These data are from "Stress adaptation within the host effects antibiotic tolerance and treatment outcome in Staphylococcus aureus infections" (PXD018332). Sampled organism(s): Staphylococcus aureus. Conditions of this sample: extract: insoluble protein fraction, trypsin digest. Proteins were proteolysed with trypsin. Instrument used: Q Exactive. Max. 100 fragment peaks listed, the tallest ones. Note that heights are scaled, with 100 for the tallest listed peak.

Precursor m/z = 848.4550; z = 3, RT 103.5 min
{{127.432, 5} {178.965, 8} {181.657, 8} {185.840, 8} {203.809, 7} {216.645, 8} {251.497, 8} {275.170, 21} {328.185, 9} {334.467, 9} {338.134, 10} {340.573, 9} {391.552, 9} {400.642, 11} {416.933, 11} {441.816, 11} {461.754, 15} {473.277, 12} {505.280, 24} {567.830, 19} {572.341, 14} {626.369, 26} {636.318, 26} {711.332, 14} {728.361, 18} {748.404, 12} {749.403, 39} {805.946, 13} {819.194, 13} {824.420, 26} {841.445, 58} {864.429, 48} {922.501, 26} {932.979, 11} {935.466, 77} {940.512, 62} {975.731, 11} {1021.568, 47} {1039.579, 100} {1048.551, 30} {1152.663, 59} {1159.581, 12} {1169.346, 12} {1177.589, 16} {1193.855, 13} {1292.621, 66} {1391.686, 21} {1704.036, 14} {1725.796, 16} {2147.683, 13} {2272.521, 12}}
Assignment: QPELPYIVVIVDELADLMMVAGK, high, 99%
Monoisotopic mass: 2542.3427 Da
Matched intensity: 73%
Backbone bonds with an ion: 14 of 22
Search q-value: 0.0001
Taxon: Staphylococcus aureus
Fragment assignments:
  1039.579 b9
  935.466 y9
  1292.621 y12
  940.512 b8
  1152.663 b10
  841.445 b7
  864.429 y8
  1021.568 b9-H2O
  749.403 y7
  1048.551 y10
  922.501 b8-H2O
  824.420 b7-NH3
  636.318 y6
  505.280 y5
  275.170 y3
  1391.686 y13
  728.361 b6
  1177.589 y11
  711.332 b6-NH3
  572.341 internal PYIVV
  1159.581 y11-H2O
  473.277 internal PYIV
  338.134 b3-NH3
  328.185 internal IVD